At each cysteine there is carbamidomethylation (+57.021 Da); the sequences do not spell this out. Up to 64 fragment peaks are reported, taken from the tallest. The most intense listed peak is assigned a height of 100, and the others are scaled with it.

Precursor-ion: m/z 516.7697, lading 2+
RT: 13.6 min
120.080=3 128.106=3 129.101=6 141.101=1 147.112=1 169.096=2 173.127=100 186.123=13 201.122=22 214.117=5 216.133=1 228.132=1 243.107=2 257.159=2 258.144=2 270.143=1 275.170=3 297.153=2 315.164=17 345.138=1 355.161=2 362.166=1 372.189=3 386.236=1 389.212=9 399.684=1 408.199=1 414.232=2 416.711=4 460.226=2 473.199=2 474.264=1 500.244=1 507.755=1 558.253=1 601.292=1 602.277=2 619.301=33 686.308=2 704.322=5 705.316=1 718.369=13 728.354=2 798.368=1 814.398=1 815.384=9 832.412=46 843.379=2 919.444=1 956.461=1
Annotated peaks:
173.127 → a2
832.412 → y7
619.301 → y5
201.122 → b2
315.164 → b3
186.123 → internal NV-CO
718.369 → y6
815.384 → y7-NH3
389.212 → y3
129.101 → y1-H2O
214.117 → internal NV
416.711 → y7++
275.170 → y2
372.189 → y3-NH3
602.277 → y5-NH3
258.144 → y2-NH3
243.107 → internal NQ
473.199 → internal TENQ
414.232 → b4
257.159 → y2-H2O
297.153 → b3-H2O
500.244 → y4-H2O
386.236 → a4
147.112 → y1
345.138 → internal TEN
228.132 → internal IN
408.199 → y7-NH3++
601.292 → y5-H2O
814.398 → y7-H2O
Proposed peptide: SINVTENQK [99%]
Mods: none
Chemical formula: C42H73N13O17
Bonds covered: 6 of 8
Taxon: Caenorhabditis elegans
Residues the ladder does not order: S1-I2, T5-E6

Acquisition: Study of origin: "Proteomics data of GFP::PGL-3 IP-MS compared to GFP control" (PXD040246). Sample source (organism): Caenorhabditis elegans. Conditions of this sample: material: embryos; treatment: heat stress (26 °C); extract: GFP-Trap immunoprecipitation. For digestion, trypsin was used. Fragmentation: HCD; instrument: Orbitrap Exploris 480.